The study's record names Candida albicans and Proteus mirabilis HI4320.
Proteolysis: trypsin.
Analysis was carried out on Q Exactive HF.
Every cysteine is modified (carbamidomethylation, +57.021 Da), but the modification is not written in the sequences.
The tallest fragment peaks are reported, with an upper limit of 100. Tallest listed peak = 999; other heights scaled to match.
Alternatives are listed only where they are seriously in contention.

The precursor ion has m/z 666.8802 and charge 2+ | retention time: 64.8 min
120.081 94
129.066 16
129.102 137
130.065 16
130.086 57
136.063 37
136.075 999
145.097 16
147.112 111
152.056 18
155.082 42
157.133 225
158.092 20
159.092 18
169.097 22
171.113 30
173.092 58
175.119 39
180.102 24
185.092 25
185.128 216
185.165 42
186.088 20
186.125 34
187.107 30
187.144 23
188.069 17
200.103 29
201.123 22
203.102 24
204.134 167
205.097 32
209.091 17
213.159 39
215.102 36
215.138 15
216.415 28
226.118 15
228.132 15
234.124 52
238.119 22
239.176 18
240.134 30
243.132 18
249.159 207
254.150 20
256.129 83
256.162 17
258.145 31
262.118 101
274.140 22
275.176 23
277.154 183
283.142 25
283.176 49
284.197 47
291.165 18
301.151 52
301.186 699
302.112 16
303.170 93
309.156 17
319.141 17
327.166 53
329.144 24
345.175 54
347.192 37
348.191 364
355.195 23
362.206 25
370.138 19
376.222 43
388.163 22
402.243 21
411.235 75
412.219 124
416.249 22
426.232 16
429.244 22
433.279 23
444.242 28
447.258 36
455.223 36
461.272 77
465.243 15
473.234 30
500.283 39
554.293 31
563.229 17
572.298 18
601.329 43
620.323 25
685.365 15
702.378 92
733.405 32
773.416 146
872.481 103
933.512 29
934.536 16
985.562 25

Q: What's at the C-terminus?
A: K = lysine.

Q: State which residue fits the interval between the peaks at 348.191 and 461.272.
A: Observed 113.081, residue mass 113.084, matched to leucine or isoleucine (L/I).

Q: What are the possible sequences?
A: ALYLVATTAQPGK - near certain

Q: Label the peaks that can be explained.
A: y1 147.112 | y2 204.134 | y3 301.186 | y4 429.244 | y5 500.283 | y6 601.329 | y7 702.378 | y8 773.416 | y9 872.481 | y10 985.562 | b2 185.128 | b3 348.191 | b4 461.272 | y1-H2O 129.102 | y1-NH3 130.086 | y2-H2O 186.125 | y2-NH3 187.107 | y3-H2O 283.176 | y4-H2O 411.235 | y4-NH3 412.219 | a2 157.133 | a4 433.279 | int AT-CO 145.097 | int PG 155.082 | int VA 171.113 | int AT 173.092 | int TT-H2O 185.092 | int LV-CO 185.165 | int AQ 200.103 | int TT 203.102 | int LV 213.159 | int QP 226.118 | int LY-CO 249.159 | int ATT-H2O 256.129 | int ATT 274.140 | int LY 277.154 | int LVA 284.197 | int TAQ 301.151 | int ATTA 345.175 | int YLV 376.222 | int YLVA 447.258 | Imm-Y 136.075

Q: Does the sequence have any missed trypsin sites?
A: No, none.

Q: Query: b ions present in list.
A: b2, b3 and b4.

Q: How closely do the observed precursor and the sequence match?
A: The calculated m/z is 666.8797, so the error is +0.7 ppm.